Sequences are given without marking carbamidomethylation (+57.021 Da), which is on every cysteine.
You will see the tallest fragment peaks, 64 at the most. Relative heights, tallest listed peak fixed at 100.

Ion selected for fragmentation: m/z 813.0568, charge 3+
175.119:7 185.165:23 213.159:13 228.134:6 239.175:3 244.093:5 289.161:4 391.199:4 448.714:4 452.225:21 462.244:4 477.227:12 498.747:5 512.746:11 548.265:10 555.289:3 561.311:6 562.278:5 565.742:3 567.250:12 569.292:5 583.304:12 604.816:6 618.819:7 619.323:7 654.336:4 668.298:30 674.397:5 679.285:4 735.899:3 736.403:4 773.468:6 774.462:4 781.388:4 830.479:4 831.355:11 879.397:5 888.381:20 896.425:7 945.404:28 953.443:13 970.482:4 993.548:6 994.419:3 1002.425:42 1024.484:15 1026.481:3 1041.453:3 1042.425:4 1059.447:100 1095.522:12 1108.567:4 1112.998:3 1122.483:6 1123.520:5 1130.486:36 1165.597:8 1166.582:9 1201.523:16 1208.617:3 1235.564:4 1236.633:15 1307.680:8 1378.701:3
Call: VLPIHNVGYDGAAAGGGGYTDYNR (99%)
Elemental formula: C107H157N31O35
Monoisotopic mass: 2436.1458 Da
Error: +1.1 ppm
Bond coverage: 19 of 23
Measured neutral mass: 2436.149 Da
Annotation:
175.119  y1
289.161  y2
452.225  y3
567.250  y4
668.298  y5
831.355  y6
888.381  y7
945.404  y8
1002.425  y9
1059.447  y10
1130.486  y11
565.742  y11^2
1201.523  y12
1112.998  y22^2
213.159  b2
674.397  b6
773.468  b7
830.479  b8
993.548  b9
1108.567  b10
1165.597  b11
583.304  b11^2
1236.633  b12
618.819  b12^2
1307.680  b13
654.336  b13^2
1378.701  b14
1042.425  y10-17
1123.520  b23-17^2
185.165  a2
244.093  int. DGA
462.244  int. PIHN
561.311  int. PIHNV
619.323  b12^2 iso1

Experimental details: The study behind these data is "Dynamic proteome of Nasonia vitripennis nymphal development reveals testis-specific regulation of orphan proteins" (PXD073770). Sample species: Nasonia vitripennis. Protease used: trypsin. The mass spectrometer was Q Exactive HF.